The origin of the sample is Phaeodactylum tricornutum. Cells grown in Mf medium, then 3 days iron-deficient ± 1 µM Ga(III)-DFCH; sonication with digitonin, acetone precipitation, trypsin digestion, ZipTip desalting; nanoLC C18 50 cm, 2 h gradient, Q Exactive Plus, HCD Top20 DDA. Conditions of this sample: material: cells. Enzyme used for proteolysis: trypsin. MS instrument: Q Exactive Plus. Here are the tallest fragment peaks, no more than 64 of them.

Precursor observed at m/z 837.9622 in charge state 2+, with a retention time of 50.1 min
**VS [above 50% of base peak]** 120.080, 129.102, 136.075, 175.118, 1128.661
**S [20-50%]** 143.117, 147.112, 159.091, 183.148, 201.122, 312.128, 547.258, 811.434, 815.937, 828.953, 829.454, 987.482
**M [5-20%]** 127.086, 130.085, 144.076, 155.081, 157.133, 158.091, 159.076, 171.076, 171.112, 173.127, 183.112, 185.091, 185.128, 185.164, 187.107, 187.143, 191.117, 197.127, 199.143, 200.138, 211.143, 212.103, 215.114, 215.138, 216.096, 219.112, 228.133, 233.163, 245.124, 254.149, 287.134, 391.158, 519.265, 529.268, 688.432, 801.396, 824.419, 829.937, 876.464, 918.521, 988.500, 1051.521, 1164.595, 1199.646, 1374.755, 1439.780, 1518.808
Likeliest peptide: AFD[+57.0215]RPITELVTLSR (prob. 35%); alternatively [+57.0215]-AFDRPITELVTLSR (prob. 5%); alternatively other (prob. 60%)
Localization is not certain.
Measured neutral mass: 1673.910 Da
Marked peaks, assuming the first: 120.08 = imm F, 158.09 = y1-NH3, 173.13 = int VT-CO, 175.12 = y1, 183.11 = int VT-H2O, 183.15 = int PI-CO, 187.14 = int IT-CO, 191.12 = a2, 197.13 = int IT-H2O, 201.12 = int VT, 211.14 = int PI, 215.14 = int IT, 219.11 = b2, 245.12 = y2-NH3, 391.16 = b3, 519.27 = a4, 547.26 = b4, 688.43 = y6, 828.95 = prec-H2O²⁺, 829.45 = prec-NH3²⁺, 918.52 = y8, 987.48 = b8, 1128.66 = y10, 1199.65 = b10, 1439.78 = y12-NH3